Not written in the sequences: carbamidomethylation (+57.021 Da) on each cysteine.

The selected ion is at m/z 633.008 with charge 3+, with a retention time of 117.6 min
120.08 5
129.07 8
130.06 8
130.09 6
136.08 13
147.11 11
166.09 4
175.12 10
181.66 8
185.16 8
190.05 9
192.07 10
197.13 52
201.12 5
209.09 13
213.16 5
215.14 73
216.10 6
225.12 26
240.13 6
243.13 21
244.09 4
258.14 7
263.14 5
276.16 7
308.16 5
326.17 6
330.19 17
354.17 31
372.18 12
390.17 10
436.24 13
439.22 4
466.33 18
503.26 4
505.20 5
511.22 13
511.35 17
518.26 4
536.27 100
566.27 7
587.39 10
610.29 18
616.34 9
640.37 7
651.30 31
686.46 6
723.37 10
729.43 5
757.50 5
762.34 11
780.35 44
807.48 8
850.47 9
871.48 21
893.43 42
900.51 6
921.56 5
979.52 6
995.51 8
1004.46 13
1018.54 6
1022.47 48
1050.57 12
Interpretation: LVADLQVESAPAQM(+15.99)PALK 0.60 or none of these 0.40
Observed mass: 1896.002 Da
What each peak is: 130.09 [y(1)-NH3], 147.11 [y(1)], 185.16 [a(2)], 213.16 [b(2)], 436.24 [y(8)²⁺], 640.37 [b(6)], 807.48 [y(8)-CH4SO], 850.47 [b(8)-H2O], 871.48 [y(8)]
Likely also present: EIELEDPYEK, charge 2, m/z 632.80; its peaks: 243.13 [b(2)], 276.16 [y(2)], 372.18 [b(3)], 439.22 [y(3)], 536.27 [y(4)], 651.30 [y(5)], 780.35 [y(6)], 893.43 [y(7)], 1022.47 [y(8)]

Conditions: This sample is of Mycobacterium tuberculosis H37Rv origin. Proteins were proteolysed with trypsin. Measured on Orbitrap Eclipse.